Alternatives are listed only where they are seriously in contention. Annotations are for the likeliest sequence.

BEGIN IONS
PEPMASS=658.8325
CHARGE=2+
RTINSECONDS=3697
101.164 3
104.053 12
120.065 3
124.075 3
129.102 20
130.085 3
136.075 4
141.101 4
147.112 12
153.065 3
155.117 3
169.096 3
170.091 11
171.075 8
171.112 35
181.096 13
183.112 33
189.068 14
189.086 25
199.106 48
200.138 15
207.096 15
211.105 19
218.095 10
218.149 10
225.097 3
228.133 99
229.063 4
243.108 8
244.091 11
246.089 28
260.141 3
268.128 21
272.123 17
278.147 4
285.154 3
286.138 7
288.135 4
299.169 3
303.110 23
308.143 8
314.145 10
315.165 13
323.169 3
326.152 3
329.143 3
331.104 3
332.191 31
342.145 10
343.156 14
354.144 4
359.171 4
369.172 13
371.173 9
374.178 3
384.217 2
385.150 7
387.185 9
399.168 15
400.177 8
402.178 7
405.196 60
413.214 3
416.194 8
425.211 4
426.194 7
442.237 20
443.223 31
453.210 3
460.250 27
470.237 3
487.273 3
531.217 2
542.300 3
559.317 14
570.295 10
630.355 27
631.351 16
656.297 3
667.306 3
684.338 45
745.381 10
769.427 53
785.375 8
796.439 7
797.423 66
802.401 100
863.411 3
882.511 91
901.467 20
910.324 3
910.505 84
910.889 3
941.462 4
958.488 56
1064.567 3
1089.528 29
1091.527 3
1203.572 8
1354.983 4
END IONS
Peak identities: 147.112 (y1 +K); 218.149 (y2 +A); 332.191 (y3 +N); 460.250 (y4 +Q); 559.317 (y5 +V); 630.355 (y6 +A); 745.381 (y7 +D); 802.401 (y8 +G); 901.467 (y9 +V); 958.488 (y10 +G); 1089.528 (y11 +M); 1203.572 (y12 +N); 228.133 (b2 +IN); 359.171 (b3 +M); 416.194 (b4 +G); 129.102 (y1-H2O); 130.085 (y1-NH3); 315.165 (y3-NH3); 443.223 (y4-NH3); 785.375 (y8-NH3); 442.237 (y9-H2O++); 941.462 (y10-NH3); 211.105 (b2-NH3); 342.145 (b3-NH3); 399.168 (b4-NH3); 200.138 (a2); 244.091 (internal GDA); 272.123 (internal VGD); 286.138 (internal DAV); 288.135 (internal MGV); 299.169 (internal AVQ); 303.110 (internal NMG); 314.145 (internal QNA); 329.143 (internal GVGD); 402.178 (internal NMGV); 413.214 (internal AVQN); 104.053 (M immonium)
Interpretation: INMGVGDAVQNAK (prob. 99%)
PTMs: none
Formula: C54H93N17O19S
Explained intensity: 45%
Bonds covered: 12 of 12
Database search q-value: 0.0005
Neutral mass: 1315.650 Da
Order not fixed by the main ion series: none

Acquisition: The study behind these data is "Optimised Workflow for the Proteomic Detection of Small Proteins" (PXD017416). Species: Bacillus subtilis subsp. subtilis str. 168. Conditions of this sample: strain: 168 trp+; material: cells (intracellular proteins); extract: Lys-C digest; method: Q Exactive, HCD. Fragmentation method: HCD.